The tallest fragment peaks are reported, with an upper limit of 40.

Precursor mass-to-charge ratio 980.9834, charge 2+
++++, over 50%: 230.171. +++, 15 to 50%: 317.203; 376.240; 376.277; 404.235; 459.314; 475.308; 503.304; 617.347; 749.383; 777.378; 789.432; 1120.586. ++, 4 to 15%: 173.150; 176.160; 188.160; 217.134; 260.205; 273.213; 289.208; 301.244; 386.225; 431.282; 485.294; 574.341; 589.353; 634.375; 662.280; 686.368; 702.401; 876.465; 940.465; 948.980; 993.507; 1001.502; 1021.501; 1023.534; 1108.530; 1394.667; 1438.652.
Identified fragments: [(376.277, "y1"), (940.465, "y6"), (317.203, "b1"), (404.235, "b2"), (503.304, "b3"), (617.347, "b4"), (777.378, "b5"), (1021.501, "b7"), (1108.530, "b8"), (1438.652, "b11"), (459.314, "y2-CH4SO"), (574.341, "y3-CH4SO"), (702.401, "y4-CH4SO"), (789.432, "y5-CH4SO"), (876.465, "y6-CH4SO"), (1023.534, "y7-CH4SO"), (1120.586, "y8-CH4SO"), (1394.667, "y10-CH4SO"), (386.225, "b2-H2O"), (485.294, "b3-H2O"), (289.208, "a1"), (376.240, "a2"), (475.308, "a3"), (589.353, "a4"), (749.383, "a5"), (993.507, "a7"), (948.980, "prec-CH4SO++"), (662.280, "int. PFSSQD"), (230.171, "cleaved tag")]
Ranked matches: {"(tmt)-SSVNC(cam)PFSSQDM(ox)K(tmt)": "very high, 99%"}
Theoretical neutral mass: 1959.9436 Da
Precursor error: +4.4 ppm
Cleavages seen: 9 of 12
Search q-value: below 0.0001
From protein: ATP-dependent RNA helicase A (Dhx9, O70133)
Position in protein: 1027-1039
Organism: Mus musculus
Precursor neutral mass: 1959.952 Da
Residues the ladder does not order: P6-F7, S9-D11

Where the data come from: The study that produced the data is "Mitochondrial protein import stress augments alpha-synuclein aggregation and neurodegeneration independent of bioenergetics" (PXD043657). Material from Mus musculus was analysed. Digested with trypsin. Spectra were acquired on Orbitrap Fusion Lumos.